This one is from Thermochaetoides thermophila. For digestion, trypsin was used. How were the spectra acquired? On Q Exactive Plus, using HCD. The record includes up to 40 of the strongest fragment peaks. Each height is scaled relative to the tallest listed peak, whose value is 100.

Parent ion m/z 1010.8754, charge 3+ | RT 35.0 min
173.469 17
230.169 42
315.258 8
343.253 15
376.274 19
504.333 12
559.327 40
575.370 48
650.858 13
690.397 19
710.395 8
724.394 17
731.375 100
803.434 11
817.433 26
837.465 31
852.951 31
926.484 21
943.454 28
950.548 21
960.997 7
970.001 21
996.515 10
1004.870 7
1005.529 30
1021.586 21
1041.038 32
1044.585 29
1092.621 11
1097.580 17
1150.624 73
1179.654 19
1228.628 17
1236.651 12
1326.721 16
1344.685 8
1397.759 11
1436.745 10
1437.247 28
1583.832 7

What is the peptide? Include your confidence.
{"[TMT6plex]-LTDGDPDK[TMT6plex]FWAFSAALFDAQK[TMT6plex]": "99%"}

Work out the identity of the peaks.
230.169 [cleaved tag], 315.258 [a1], 343.253 [b1], 376.274 [y1], 504.333 [y2], 559.327 [b3], 575.370 [y3], 650.858 [b8^2], 690.397 [y4], 724.394 [b9^2], 731.375 [b5], 817.433 [b10^2], 837.465 [y5], 852.951 [b11^2], 926.484 [b12^2], 943.454 [b7], 950.548 [y6], 960.997 [b13-H2O^2], 970.001 [b13^2], 996.515 [b14-H2O^2], 1004.870 [precursor-H2O^3], 1005.529 [b14^2], 1021.586 [y7], 1041.038 [b15^2], 1044.585 [y14^2], 1092.621 [y8], 1097.580 [b16^2], 1150.624 [y16^2], 1179.654 [y9], 1228.628 [b18^2], 1236.651 [y18^2], 1326.721 [y10], 1344.685 [y20^2], 1397.759 [y11], 1583.832 [y12]